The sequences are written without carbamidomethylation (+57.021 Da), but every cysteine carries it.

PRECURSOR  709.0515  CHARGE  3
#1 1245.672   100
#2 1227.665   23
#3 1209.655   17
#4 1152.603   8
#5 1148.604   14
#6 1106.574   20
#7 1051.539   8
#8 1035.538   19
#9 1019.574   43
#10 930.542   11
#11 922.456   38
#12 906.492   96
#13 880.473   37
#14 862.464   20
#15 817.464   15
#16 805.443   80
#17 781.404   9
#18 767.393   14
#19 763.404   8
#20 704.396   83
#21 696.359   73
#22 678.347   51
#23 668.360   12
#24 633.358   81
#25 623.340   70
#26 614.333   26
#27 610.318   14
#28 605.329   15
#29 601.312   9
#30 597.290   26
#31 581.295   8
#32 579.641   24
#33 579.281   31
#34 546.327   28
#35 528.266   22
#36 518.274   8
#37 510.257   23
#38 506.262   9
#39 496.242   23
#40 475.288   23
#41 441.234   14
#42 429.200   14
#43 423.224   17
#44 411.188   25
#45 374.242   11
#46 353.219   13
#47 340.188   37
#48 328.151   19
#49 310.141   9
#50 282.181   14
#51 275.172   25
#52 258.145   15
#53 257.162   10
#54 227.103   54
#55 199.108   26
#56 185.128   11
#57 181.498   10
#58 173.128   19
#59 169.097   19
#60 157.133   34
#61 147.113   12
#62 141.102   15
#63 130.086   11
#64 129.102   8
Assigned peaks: nothing assigned
Candidates: no confident match
Neutral mass: 2124.133 Da

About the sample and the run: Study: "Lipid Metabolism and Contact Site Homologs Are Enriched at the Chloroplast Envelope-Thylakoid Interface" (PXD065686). The specimen is from Lathyrus oleraceus. The sample: material: chloroplast membrane fraction; extract: sucrose gradient membrane fraction, in-gel tryptic digest. The digest was prepared with trypsin. The measurements were made on Orbitrap Eclipse.